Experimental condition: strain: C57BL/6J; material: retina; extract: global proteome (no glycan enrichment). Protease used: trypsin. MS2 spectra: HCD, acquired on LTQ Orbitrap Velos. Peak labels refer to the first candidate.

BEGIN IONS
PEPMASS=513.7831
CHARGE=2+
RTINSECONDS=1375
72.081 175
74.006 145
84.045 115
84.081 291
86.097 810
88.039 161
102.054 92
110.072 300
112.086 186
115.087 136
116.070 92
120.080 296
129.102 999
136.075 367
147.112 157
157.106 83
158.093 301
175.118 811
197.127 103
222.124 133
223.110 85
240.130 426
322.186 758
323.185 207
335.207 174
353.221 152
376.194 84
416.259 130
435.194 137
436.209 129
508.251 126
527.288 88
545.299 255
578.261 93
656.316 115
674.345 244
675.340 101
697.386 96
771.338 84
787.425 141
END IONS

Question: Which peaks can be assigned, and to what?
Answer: y1 at 175.118, Imm-L/I at 86.097, b2 at 240.130, y1-17 at 158.093, Imm-K-17 at 84.081, y4 at 545.299, y5 at 674.345, Imm-R-17 at 112.086, b3-18 at 335.207, b3 at 353.221, y6 at 787.425, b2-18 at 222.124, y3 at 416.259, a1 at 84.045, Imm-E at 102.054, y4-18 at 527.288, b2-17 at 223.110, y1-18 at 157.106

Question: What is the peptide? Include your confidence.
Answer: (pyro)-QKLEEIQR (secure)

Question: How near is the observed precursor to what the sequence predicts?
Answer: The m/z calculates to 513.7826, so the error is +1.1 ppm.

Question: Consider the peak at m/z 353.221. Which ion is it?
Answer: m/z 353.221: b3, the first 3 residues (QKL), charge 1+.

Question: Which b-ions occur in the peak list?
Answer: b2 and b3.